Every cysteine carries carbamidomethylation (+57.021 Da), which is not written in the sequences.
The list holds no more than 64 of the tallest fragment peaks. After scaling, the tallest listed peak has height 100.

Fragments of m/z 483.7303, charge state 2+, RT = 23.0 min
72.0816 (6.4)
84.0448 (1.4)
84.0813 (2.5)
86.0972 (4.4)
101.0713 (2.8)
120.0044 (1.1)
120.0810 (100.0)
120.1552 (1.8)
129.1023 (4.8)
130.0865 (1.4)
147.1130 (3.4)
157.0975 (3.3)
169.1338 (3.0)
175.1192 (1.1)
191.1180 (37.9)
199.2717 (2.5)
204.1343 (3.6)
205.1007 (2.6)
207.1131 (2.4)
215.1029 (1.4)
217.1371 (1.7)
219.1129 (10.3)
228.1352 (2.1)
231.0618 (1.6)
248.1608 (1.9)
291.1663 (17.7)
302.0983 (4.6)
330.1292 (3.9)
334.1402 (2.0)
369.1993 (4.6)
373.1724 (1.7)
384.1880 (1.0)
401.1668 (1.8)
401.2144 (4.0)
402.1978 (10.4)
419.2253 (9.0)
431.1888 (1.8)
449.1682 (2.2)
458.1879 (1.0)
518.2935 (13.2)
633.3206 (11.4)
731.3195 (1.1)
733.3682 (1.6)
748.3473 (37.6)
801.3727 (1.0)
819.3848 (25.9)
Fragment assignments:
147.1130: y(1)
204.1343: y(2)
291.1663: y(3)
419.2253: y(4)
518.2935: y(5)
633.3206: y(6)
748.3473: y(7)
819.3848: y(8)
219.1129: b(2)
334.1402: b(3)
449.1682: b(4)
129.1023: y(1)-H2O
130.0865: y(1)-NH3
401.2144: y(4)-H2O
402.1978: y(4)-NH3
731.3195: y(7)-NH3
801.3727: y(8)-H2O
191.1180: a(2)
215.1029: internal-DV
228.1352: internal-VQ
231.0618: internal-DD
302.0983: internal-ADD
330.1292: internal-DDV
401.1668: internal-ADDV
458.1879: internal-DDVQ
72.0816: imm(V)
84.0448: imm(Q-NH3)
84.0813: imm(K-NH3)
101.0713: imm(Q)
120.0810: imm(F)
Candidates, best first:
1. FADDVQSGK (0.99)
Modifications: none | Monoisotopic mass: 965.4454 Da | Explained intensity: 90% | Bond coverage: 8 of 8 | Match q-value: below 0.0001 | Precursor neutral mass: 965.446 Da | Order taken from the database: none

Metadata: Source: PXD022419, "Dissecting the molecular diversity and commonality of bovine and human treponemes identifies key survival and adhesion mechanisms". Sample details: organism: Treponema phagedenis; material: cell pellet. Digest: trypsin. Instrument: Q Exactive.